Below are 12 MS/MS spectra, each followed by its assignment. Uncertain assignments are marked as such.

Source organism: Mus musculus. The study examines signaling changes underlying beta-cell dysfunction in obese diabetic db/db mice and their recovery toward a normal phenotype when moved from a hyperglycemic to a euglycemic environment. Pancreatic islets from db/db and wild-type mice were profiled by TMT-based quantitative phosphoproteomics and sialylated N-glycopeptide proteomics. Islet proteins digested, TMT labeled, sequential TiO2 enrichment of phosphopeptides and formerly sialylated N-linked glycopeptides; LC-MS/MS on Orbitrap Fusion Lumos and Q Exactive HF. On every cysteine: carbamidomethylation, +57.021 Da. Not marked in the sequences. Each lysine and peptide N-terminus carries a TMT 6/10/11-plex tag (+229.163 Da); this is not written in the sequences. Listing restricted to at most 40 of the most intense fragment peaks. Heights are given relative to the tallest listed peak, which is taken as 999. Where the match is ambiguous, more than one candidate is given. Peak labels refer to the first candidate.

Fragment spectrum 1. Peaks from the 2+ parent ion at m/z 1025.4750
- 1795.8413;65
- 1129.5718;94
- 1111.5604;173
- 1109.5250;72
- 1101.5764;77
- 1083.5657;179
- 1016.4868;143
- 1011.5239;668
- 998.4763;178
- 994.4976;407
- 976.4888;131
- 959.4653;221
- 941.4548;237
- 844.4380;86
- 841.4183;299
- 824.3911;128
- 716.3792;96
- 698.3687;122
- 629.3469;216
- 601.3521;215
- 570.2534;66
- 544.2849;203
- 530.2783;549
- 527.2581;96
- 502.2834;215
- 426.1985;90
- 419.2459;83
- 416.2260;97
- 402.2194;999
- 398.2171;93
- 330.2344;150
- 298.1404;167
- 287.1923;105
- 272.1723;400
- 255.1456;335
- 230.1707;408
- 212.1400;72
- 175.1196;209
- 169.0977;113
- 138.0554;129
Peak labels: 175.1196 (y1), 272.1723 (y2), 416.2260 (y4), 544.2849 (y5), 841.4183 (y8), 1011.5239 (y10), 287.1923 (b1), 402.2194 (b2), 530.2783 (b3), 629.3469 (b4), 255.1456 (y2-NH3), 398.2171 (y4-H2O), 527.2581 (y5-NH3), 824.3911 (y8-NH3), 994.4976 (y10-NH3), 1109.5250 (y11-NH3), 698.3687 (b5-H3PO4), 941.4548 (b7-H3PO4), 998.4763 (b8-H3PO4), 1111.5604 (b9-H3PO4), 502.2834 (a3), 601.3521 (a4), 976.4888 (prec-H3PO4(2+)), 169.0977 (int. PA), 298.1404 (int. PAE), 426.1985 (int. PAEQ), 570.2534 (int. PAEQGS), 230.1707 (whole tag)
Best hit: GDQVS[+79.9663]QN[+0.9840]GLPAEQGSPR (prob. 0.99)
Protein: Spectrin beta chain, non-erythrocytic 1 (Sptbn1, Q62261) | Residues: 2123-2139

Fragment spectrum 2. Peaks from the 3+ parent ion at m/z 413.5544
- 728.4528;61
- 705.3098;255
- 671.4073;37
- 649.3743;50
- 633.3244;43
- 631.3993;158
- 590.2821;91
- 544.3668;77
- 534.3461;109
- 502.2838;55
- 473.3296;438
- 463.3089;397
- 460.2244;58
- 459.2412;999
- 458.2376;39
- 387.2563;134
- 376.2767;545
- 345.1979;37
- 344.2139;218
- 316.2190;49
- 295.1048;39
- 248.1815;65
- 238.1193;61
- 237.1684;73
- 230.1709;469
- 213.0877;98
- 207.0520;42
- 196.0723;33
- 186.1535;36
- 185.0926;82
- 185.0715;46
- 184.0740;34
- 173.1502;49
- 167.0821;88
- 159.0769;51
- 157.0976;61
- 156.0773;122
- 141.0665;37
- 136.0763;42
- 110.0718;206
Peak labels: 376.2767 (y1), 463.3089 (y2), 534.3461 (y3), 649.3743 (y4), 344.2139 (b1), 459.2412 (b2), 590.2821 (b3), 705.3098 (b4), 316.2190 (a1), 141.0665 (int. AS-H2O), 159.0769 (int. AS), 230.1709 (whole tag)
Best hit: NDMN[+0.9840]ASK (prob. 0.99)
Protein: H(+)/Cl(-) exchange transporter 3 (Clcn3, P51791) | Residues: 476-482

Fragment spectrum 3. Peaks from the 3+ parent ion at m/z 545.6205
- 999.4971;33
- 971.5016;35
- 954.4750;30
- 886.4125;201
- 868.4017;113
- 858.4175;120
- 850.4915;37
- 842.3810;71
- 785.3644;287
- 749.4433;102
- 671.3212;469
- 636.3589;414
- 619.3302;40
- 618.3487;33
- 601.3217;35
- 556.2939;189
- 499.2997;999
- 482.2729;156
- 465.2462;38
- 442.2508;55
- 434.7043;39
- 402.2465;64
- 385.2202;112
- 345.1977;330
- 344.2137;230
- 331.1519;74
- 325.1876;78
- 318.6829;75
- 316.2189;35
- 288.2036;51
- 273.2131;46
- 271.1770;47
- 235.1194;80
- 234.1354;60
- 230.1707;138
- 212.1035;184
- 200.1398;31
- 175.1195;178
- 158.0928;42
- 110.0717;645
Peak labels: 175.1195 (y1), 288.2036 (y2), 402.2465 (y3), 499.2997 (y4), 636.3589 (y5), 318.6829 (y5(2+)), 749.4433 (y6), 850.4915 (y7), 345.1977 (b1), 442.2508 (b2), 556.2939 (b3), 671.3212 (b4), 785.3644 (b5), 886.4125 (b6), 999.4971 (b7), 158.0928 (y1-NH3), 271.1770 (y2-NH3), 385.2202 (y3-NH3), 482.2729 (y4-NH3), 619.3302 (y5-NH3), 868.4017 (b6-H2O), 858.4175 (a6), 971.5016 (a7), 212.1035 (int. PN), 235.1194 (int. HP), 325.1876 (int. PNL), 110.0717 (H immonium), 230.1707 (whole tag)
Best hit: N[+0.9840]PNN[+0.9840]NTIHPNLR (prob. 0.80); NPN[+0.9840]N[+0.9840]NTIHPNLR (prob. 0.15)
Positional isomers that this scan does not fully resolve.
Protein: Aminopeptidase N (Anpep, P97449) | Residues: 781-792

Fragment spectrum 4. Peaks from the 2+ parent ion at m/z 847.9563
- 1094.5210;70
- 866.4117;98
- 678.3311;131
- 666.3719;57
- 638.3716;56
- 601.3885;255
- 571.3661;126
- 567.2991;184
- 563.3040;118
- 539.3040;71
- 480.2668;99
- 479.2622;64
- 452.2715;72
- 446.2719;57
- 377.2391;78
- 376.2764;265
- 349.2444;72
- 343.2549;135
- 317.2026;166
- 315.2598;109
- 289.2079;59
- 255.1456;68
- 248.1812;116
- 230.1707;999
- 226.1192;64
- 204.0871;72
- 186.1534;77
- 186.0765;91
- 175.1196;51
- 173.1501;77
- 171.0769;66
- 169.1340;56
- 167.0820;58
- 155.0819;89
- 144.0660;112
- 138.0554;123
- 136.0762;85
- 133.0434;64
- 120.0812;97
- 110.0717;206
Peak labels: 376.2764 (y1), 601.3885 (y3), 377.2391 (b1), 563.3040 (b3), 678.3311 (b4), 866.4117 (b6), 1094.5210 (b8), 349.2444 (a1), 120.0812 (F immonium), 230.1707 (whole tag)
Best hit: FAN[+0.9840]N[+0.9840]TSVEPQK (prob. 0.99)
Protein: Inactive pancreatic lipase-related protein 1 (Pnliprp1, Q5BKQ4) | Residues: 332-342

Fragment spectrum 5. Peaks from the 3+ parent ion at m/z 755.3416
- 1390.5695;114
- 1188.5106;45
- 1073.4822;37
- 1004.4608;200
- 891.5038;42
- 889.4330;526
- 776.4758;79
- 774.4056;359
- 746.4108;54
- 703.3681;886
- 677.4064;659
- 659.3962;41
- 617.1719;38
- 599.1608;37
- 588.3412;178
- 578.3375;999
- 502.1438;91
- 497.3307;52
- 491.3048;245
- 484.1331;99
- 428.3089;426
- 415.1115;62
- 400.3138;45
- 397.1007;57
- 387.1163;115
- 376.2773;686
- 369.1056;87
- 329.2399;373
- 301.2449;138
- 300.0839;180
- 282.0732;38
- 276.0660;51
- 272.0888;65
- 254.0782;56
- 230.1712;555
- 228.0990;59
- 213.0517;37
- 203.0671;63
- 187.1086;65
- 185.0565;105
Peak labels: 376.2773 (y1), 491.3048 (y2), 578.3375 (y3), 677.4064 (y4), 776.4758 (y5), 891.5038 (y6), 329.2399 (b1), 428.3089 (b2), 588.3412 (b3), 703.3681 (b4), 774.4056 (b5), 889.4330 (b6), 1004.4608 (b7), 659.3962 (y4-H2O), 1073.4822 (b8-H3PO4), 1188.5106 (b9-H3PO4), 1390.5695 (b11-H3PO4), 301.2449 (a1), 400.3138 (a2), 746.4108 (a5), 185.0565 (int. DS-H2O), 187.1086 (int. VS), 203.0671 (int. DS), 276.0660 (int. CD), 230.1712 (whole tag)
Best hit: VVCDADDS[+79.9663]DSDVVSDK (prob. 0.75); VVCDADDSDS[+79.9663]DVVSDK (prob. 0.20)
Positional isomers that this scan does not fully resolve.
Protein: Protein IWS1 homolog (Iws1, Q8C1D8) | Residues: 359-374

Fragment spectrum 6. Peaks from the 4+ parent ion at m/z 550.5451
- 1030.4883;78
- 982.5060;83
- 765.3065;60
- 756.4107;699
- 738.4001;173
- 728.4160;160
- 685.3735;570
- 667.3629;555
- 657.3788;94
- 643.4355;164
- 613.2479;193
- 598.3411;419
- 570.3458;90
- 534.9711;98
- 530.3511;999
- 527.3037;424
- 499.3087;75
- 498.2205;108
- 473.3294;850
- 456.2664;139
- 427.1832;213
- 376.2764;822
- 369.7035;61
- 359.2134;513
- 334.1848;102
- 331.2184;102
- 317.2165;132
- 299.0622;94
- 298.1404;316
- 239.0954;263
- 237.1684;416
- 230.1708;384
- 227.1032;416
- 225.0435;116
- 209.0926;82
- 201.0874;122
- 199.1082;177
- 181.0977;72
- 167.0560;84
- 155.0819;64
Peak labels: 376.2764 (y1), 473.3294 (y2), 237.1684 (y2(2+)), 530.3511 (y3), 643.4355 (y4), 359.2134 (b1), 456.2664 (b2), 527.3037 (b3), 598.3411 (b4), 685.3735 (b5), 756.4107 (b6), 982.5060 (b8), 667.3629 (b5-H2O), 738.4001 (b6-H2O), 331.2184 (a1), 499.3087 (a3), 570.3458 (a4), 657.3788 (a5), 728.4160 (a6), 155.0819 (int. GP), 199.1082 (int. PE-CO), 201.0874 (int. EA), 209.0926 (int. PE-H2O), 227.1032 (int. PE), 298.1404 (int. APE), 427.1832 (int. PEAQ[+0.9840]), 498.2205 (int. PEAQ[+0.9840]A), 613.2479 (int. PEAQ[+0.9840]AN[+0.9840]), 230.1708 (whole tag)
Best hit: EPAASAPEAQ[+0.9840]AN[+0.9840]STLGPK (prob. 0.98)
Protein: Protein disulfide-isomerase A2 (Pdia2, D3Z6P0) | Residues: 507-524

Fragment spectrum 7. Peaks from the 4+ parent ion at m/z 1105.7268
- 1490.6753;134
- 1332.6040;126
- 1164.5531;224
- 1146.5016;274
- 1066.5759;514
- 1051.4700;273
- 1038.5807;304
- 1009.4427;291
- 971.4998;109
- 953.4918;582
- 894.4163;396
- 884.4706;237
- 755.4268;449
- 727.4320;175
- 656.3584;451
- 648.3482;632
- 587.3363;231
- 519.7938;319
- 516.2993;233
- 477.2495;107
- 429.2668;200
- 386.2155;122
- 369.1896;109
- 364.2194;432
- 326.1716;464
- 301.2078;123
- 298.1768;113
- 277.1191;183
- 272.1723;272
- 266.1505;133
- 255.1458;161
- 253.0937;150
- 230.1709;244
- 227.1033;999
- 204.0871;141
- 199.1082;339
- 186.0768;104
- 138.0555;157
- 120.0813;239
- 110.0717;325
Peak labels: nothing assigned
Best hit: none found

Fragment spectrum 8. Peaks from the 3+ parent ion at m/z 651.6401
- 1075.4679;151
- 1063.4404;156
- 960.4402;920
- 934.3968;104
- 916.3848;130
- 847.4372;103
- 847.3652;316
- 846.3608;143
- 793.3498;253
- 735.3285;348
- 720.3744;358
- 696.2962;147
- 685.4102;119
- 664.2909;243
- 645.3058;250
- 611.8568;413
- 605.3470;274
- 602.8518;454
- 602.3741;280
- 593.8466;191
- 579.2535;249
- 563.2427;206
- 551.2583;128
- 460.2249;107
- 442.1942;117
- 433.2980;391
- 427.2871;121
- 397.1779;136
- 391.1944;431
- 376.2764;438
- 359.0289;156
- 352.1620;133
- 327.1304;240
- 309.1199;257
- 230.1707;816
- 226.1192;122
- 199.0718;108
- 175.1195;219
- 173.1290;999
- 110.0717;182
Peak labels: 376.2764 (y1), 433.2980 (y2), 605.3470 (y4), 720.3744 (y5), 460.2249 (b2), 645.3058 (b4), 847.3652 (b6), 934.3968 (b7), 1063.4404 (b8), 916.3848 (b7-H2O), 230.1707 (whole tag)
Best hit: DDGQSDSQ[+0.9840]AVDGDGK (prob. 0.98)
Protein: Chromogranin-A (Chga, P26339) | Residues: 276-290

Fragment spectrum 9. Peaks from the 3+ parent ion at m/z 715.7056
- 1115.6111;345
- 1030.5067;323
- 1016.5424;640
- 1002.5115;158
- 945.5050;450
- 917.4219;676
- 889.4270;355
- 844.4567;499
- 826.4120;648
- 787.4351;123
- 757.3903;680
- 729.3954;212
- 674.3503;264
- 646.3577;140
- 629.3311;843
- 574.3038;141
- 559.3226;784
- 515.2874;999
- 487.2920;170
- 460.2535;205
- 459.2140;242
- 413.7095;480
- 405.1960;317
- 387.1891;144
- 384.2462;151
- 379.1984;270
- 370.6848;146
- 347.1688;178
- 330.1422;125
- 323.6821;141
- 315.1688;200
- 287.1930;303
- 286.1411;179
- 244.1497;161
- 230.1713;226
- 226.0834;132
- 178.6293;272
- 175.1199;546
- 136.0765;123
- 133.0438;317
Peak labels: 175.1199 (y1), 347.1688 (y3), 460.2535 (y4), 559.3226 (y5), 674.3503 (y6), 787.4351 (y7), 844.4567 (y8), 945.5050 (y9), 1016.5424 (y10), 1115.6111 (y11), 287.1930 (b1), 384.2462 (b2), 515.2874 (b3), 629.3311 (b4), 757.3903 (b5), 917.4219 (b6), 1030.5067 (b7), 330.1422 (y3-NH3), 487.2920 (a3), 729.3954 (a5), 889.4270 (a6), 1002.5115 (a7), 286.1411 (int. GLD), 387.1891 (int. TGLD), 133.0438 (C(cam) immonium), 230.1713 (whole tag)
Best hit: GPMNQCLVATGLDVLGN[+0.9840]R (prob. 0.99)
Protein: Urokinase plasminogen activator surface receptor (Plaur, P35456) | Residues: 238-255

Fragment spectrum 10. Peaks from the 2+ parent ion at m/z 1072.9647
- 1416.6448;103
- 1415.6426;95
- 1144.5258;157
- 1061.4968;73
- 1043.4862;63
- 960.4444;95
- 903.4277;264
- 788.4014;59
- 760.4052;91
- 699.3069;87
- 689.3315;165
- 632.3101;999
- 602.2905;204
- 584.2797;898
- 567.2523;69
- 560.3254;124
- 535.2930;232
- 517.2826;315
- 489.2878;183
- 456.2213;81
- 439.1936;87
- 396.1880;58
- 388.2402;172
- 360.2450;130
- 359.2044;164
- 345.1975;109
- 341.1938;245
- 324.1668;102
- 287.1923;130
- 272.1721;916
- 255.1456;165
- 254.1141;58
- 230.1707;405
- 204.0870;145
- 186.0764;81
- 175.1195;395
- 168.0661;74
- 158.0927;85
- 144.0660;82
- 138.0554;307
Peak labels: nothing assigned
Best hit: unidentified

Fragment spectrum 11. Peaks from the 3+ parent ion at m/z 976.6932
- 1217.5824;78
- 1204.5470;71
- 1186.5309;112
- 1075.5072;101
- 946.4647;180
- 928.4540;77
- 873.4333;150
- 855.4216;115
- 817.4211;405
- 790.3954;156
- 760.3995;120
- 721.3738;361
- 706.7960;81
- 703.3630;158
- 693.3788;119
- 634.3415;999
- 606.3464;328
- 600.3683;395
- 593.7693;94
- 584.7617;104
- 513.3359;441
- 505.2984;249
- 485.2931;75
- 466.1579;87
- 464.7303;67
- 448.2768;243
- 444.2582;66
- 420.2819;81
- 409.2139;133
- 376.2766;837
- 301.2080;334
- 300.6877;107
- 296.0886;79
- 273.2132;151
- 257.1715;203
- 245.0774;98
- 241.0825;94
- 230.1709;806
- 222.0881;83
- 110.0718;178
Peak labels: 376.2766 (y1), 513.3359 (y2), 257.1715 (y2(2+)), 600.3683 (y3), 300.6877 (y3(2+)), 760.3995 (y4), 817.4211 (y5), 409.2139 (y5(2+)), 946.4647 (y6), 1075.5072 (y7), 1204.5470 (y8), 301.2080 (b1), 448.2768 (b2), 505.2984 (b3), 634.3415 (b4), 721.3738 (b5), 928.4540 (y6-H2O), 464.7303 (y6-H2O(2+)), 1186.5309 (y8-H2O), 593.7693 (y8-H2O(2+)), 703.3630 (b5-H2O), 790.3954 (b6-H3PO4), 273.2132 (a1), 420.2819 (a2), 606.3464 (a4), 693.3788 (a5), 245.0774 (int. DE), 110.0718 (H immonium), 230.1709 (whole tag)
Best hit: AFGESS[+79.9663]T[+79.9663]ES[+79.9663]DEDEEEGCSHK (prob. 0.85); AFGES[+79.9663]ST[+79.9663]ES[+79.9663]DEDEEEGCSHK (prob. 0.10)
Positional isomers that this scan does not fully resolve.
Protein: E3 ubiquitin-protein ligase PPP1R11 (Ppp1r11, Q8K1L5) | Residues: 74-93

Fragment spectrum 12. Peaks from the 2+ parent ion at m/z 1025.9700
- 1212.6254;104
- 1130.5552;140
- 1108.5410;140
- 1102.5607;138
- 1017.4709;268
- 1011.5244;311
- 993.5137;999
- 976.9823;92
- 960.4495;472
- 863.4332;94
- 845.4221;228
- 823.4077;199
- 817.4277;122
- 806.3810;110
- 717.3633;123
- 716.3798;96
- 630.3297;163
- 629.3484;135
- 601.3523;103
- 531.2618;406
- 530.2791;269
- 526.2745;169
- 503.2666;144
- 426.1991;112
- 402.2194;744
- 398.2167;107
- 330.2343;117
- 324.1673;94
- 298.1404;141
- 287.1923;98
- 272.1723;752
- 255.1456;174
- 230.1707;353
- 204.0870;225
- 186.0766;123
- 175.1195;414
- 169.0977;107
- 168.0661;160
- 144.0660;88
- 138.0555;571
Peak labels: 175.1195 (y1), 272.1723 (y2), 287.1923 (b1), 402.2194 (b2), 531.2618 (b3), 630.3297 (b4), 717.3633 (b5), 845.4221 (b6), 960.4495 (b7), 1017.4709 (b8), 1130.5552 (b9), 255.1456 (y2-NH3), 398.2167 (y4-H3PO4), 526.2745 (y5-H3PO4), 823.4077 (y8-H3PO4), 993.5137 (y10-H3PO4), 1108.5410 (y11-H3PO4), 503.2666 (a3), 817.4277 (a6), 1102.5607 (a9), 976.9823 (prec-H3PO4(2+)), 169.0977 (int. PA), 298.1404 (int. PAE), 426.1991 (int. PAEQ), 230.1707 (whole tag)
Best hit: GDQ[+0.9840]VSQN[+0.9840]GLPAEQGS[+79.9663]PR (prob. 0.80); GDQVSQ[+0.9840]N[+0.9840]GLPAEQGS[+79.9663]PR (prob. 0.20)
Positional isomers that this scan does not fully resolve.
Protein: Spectrin beta chain, non-erythrocytic 1 (Sptbn1, Q62261) | Residues: 2123-2139